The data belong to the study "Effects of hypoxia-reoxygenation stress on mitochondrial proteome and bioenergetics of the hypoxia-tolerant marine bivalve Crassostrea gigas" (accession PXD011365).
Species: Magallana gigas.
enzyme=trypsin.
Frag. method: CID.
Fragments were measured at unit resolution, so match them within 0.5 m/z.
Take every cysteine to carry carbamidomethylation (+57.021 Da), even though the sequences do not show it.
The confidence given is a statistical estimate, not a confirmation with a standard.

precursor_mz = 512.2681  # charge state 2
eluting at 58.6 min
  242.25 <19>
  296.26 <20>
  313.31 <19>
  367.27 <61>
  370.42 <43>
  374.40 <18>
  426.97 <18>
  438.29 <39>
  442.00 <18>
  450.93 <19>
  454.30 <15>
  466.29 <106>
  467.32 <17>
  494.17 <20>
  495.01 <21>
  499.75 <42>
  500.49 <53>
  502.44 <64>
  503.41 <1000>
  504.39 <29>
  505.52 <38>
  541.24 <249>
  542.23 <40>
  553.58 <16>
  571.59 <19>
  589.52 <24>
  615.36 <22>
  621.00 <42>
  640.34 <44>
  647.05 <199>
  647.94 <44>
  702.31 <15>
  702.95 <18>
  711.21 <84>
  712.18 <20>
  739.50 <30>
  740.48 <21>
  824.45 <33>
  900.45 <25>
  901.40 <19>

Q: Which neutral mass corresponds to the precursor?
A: It is 1022.522 Da, since (m/z − 1.00728) × 2 gives that value.

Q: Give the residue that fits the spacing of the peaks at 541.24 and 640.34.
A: Spacing 99.10 -> valine (V), residue mass 99.07.

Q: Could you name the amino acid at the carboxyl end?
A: K, that is, lysine.

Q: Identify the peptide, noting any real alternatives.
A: QAIAVSFCK, 0.99

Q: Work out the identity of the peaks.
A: 296.26 b3-NH3 | 367.27 b4-NH3 | 466.29 b5-NH3 | 467.32 b5-NH3 13C | 503.41 precursor-H2O^2 | 541.24 y4 | 542.23 y4 13C | 640.34 y5 | 711.21 y6 | 712.18 y6 13C | 824.45 y7

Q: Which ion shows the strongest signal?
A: The signal at m/z 503.41 is annotated precursor-H2O^2: the whole peptide after loss of water.

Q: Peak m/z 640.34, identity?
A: That peak, m/z 640.34, is y5: the last 5 residues (VSFCK), charge 1+.